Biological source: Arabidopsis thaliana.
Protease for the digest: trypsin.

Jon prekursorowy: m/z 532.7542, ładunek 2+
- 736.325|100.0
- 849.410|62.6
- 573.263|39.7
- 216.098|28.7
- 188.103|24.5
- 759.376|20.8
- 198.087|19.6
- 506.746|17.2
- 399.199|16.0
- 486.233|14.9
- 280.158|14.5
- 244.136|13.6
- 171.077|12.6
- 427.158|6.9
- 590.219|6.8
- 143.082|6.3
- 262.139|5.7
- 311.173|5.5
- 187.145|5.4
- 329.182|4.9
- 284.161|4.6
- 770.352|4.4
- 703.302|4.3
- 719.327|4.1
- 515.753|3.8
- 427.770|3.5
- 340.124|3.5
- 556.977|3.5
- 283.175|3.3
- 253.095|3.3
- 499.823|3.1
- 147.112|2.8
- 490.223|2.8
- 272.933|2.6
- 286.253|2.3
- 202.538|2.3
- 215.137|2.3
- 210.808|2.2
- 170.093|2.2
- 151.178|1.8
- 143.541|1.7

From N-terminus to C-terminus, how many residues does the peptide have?
The peptide has 9 residues.

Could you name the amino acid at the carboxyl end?
K, lysine.

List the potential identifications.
{"NTLYSSHDK": 0.99}

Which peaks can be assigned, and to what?
147.112  y1
262.139  y2
399.199  y3
486.233  y4
573.263  y5
736.325  y6
849.410  y7
216.098  b2
329.182  b3
198.087  b2-H2O
311.173  b3-H2O
188.103  a2
187.145  internal TL-CO
215.137  internal TL
253.095  internal HD
340.124  internal SHD
427.158  internal SSHD

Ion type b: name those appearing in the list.
b2 and b3.

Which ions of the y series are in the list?
y1, y2, y3, y4, y5, y6 and y7.

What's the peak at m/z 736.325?
m/z 736.325 is due to y6, that is, the last 6 residues (YSSHDK), charge 1+.